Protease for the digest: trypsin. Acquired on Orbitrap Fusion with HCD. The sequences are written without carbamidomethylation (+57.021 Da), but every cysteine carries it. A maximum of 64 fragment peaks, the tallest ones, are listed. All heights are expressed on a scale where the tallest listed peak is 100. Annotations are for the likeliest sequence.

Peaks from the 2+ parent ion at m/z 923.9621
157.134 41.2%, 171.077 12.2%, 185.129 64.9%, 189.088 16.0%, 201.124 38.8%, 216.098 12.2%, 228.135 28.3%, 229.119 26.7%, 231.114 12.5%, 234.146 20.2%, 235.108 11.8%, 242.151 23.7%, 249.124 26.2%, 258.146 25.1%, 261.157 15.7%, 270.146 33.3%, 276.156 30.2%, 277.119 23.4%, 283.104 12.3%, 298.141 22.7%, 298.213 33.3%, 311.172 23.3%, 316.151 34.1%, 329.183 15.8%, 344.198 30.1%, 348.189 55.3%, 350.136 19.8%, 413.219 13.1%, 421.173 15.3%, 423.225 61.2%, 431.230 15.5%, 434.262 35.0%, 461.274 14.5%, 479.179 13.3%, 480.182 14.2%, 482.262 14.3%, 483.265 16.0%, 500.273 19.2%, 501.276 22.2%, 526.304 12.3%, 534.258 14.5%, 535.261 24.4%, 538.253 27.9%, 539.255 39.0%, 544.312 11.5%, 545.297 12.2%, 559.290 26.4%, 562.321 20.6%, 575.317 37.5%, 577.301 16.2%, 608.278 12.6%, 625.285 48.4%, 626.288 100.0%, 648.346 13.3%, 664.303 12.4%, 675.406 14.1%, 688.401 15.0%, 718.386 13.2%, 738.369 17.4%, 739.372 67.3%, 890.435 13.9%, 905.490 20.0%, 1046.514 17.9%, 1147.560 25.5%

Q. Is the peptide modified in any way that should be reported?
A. No, none.

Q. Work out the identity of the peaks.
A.
348.189	y3
575.317	y5
270.146	b3-H2O
1147.560	y10
1046.514	y9
189.088	b2
261.157	y2
688.401	y6
461.274	y4
171.077	b2-H2O

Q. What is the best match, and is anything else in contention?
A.
1. STVQGNLTNDEINISNK (99%)

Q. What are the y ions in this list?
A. y2, y3, y4, y5, y6, y9 and y10.